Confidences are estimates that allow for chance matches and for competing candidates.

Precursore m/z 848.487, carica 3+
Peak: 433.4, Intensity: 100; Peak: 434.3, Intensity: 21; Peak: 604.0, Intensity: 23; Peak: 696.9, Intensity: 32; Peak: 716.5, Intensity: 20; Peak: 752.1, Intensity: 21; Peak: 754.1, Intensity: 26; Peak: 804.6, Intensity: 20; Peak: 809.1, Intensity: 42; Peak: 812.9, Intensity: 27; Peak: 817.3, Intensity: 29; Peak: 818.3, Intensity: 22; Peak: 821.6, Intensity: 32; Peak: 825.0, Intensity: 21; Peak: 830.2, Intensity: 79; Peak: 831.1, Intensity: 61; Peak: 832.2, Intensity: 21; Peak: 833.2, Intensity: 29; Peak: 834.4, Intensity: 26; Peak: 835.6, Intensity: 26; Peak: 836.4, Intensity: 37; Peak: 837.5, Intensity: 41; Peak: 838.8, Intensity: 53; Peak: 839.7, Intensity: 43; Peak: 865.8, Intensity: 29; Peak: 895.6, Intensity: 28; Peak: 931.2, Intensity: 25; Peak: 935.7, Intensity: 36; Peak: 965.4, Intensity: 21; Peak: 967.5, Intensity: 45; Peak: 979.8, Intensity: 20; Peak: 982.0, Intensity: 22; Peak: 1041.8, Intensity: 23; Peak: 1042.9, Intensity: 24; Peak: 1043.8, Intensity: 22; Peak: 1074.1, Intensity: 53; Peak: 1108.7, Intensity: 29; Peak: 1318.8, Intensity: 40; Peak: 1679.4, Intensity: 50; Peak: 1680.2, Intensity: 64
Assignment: GQVITIAATNRPDILDPALVRPGR - about even, 60%
Neutral mass: 2542.439 Da
Ions assigned: 865.8 y8; 433.4 y8^2; 895.6 y16^2; 931.2 y17^2; 1074.1 y20^2; 716.5 y20^3; 754.1 y21^3; 1679.4 b16; 1680.2 b16 M+1

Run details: Sampled organism(s): Selaginella moellendorffii. Sample details: run type: fraction series; material: green tissue; extract: native protein extract, size exclusion chromatography; fraction: SEC fraction 06. Proteins were subjected to digestion with trypsin. Recorded on Orbitrap Fusion Lumos. Low-resolution MS/MS; allow 0.5 m/z on fragment masses.